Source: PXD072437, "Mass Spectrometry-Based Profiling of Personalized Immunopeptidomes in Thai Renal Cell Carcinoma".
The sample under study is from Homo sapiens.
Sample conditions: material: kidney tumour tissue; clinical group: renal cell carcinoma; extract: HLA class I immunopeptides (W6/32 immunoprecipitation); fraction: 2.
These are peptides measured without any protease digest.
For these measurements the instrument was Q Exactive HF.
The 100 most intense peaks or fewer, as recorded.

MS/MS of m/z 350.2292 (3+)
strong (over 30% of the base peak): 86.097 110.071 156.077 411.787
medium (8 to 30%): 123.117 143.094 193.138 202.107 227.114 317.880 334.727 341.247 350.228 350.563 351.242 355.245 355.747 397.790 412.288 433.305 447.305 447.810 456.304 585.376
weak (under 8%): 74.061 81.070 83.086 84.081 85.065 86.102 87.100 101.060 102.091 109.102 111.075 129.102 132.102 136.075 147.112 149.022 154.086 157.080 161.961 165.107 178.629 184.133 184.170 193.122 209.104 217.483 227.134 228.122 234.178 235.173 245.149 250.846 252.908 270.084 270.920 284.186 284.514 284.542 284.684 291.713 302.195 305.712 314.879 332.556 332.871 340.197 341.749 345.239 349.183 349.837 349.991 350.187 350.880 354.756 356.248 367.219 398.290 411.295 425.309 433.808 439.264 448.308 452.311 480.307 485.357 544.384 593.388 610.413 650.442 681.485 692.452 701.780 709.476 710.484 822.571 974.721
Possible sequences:
  RRALIVLAH (0.95)
Mods: none
Explained intensity: 55%
Cleavages seen: 4 of 8
Order not fixed by the main ion series: R1-I5
Peak labels:
| m/z | ion |
|---|---|
| 86.097 | L/I immonium |
| 87.100 | L/I immonium isotope |
| 110.071 | H immonium |
| 111.075 | H immonium isotope |
| 156.077 | y_1+ |
| 157.080 | y_1+ isotope |
| 209.104 | y_2-H2O+ |
| 227.114 | y_2+ |
| 305.712 | b_5++ |
| 340.197 | y_3+ |
| 350.228 | prec+++ |
| 350.563 | prec+++ isotope |
| 355.245 | b_6++ |
| 355.747 | b_6++ isotope |
| 356.248 | b_6++ 2nd isotope |
| 367.219 | b_3-NH3+ |
| 411.787 | b_7++ |
| 412.288 | b_7++ isotope |
| 439.264 | y_4+ |
| 447.305 | b_8++ |
| 447.810 | b_8++ isotope |
| 448.308 | b_8++ 2nd isotope |
| 480.307 | b_4-NH3+ |
| 593.388 | b_5-NH3+ |
| 610.413 | b_5+ |
| 681.485 | a_6+ |
| 692.452 | b_6-NH3+ |
| 709.476 | b_6+ |
| 710.484 | b_6+ isotope |
| 822.571 | b_7+ |